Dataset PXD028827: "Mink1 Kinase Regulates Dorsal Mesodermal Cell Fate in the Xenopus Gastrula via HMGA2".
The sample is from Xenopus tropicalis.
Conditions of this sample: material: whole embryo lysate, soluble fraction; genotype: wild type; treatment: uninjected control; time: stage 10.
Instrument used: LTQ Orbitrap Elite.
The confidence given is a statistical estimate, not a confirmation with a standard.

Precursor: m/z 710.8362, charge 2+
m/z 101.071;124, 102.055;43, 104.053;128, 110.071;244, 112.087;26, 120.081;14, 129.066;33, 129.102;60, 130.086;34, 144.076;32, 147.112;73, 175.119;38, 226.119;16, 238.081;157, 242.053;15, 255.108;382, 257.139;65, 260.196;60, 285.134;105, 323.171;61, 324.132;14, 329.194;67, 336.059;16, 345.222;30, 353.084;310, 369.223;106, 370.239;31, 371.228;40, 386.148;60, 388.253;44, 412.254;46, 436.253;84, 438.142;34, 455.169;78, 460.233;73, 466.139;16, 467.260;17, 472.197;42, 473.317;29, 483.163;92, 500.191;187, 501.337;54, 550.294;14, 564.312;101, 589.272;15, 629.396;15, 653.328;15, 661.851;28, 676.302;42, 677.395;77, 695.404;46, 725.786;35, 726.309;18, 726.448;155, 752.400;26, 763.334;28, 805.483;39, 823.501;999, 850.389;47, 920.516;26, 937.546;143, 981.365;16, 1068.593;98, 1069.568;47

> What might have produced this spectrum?
S[+79.9663]GQMNPPQIQLK
How sure: confident

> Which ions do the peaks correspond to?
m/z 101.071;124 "imm. Q", 102.055;43 "?", 104.053;128 "imm. M", 110.071;244 "?", 112.087;26 "?", 120.081;14 "?", 129.066;33 "?", 129.102;60 "y1-18", 130.086;34 "y1-17", 144.076;32 "?", 147.112;73 "y1", 175.119;38 "?", 226.119;16 "int PQ", 238.081;157 "?", 242.053;15 "?", 255.108;382 "b3-98", 257.139;65 "?", 260.196;60 "y2", 285.134;105 "?", 323.171;61 "int PPQ", 324.132;14 "?", 329.194;67 "?", 336.059;16 "b3-17", 345.222;30 "?", 353.084;310 "b3", 369.223;106 "?", 370.239;31 "y3-18", 371.228;40 "y3-17", 386.148;60 "b4-98", 388.253;44 "y3", 412.254;46 "y7^2", 436.253;84 "int PPQI", 438.142;34 "?", 455.169;78 "?", 460.233;73 "?", 466.139;16 "?", 467.260;17 "int PQIQ", 472.197;42 "?", 473.317;29 "?", 483.163;92 "?", 500.191;187 "b5-98", 501.337;54 "y4", 550.294;14 "?", 564.312;101 "int PPQIQ", 589.272;15 "?", 629.396;15 "y5", 653.328;15 "?", 661.851;28 "precursor-98^2", 676.302;42 "?", 677.395;77 "int PPQIQL", 695.404;46 "?", 725.786;35 "?", 726.309;18 "?", 726.448;155 "y6", 752.400;26 "?", 763.334;28 "?", 805.483;39 "?", 823.501;999 "y7", 850.389;47 "?", 920.516;26 "y8-17", 937.546;143 "y8", 981.365;16 "?", 1068.593;98 "y9", 1069.568;47 "?"

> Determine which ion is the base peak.
At m/z 823.501 the ion is y7, which denotes the last 7 residues (PPQIQLK), charge 1+.

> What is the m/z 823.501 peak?
The peak at m/z 823.501 is the ion y7, which here means the last 7 residues (PPQIQLK), charge 1+.

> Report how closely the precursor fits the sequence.
Error in ppm: -0.2 (calculated m/z 710.8364).

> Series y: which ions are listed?
y1, y2, y3, y4, y5, y6, y7, y8 and y9.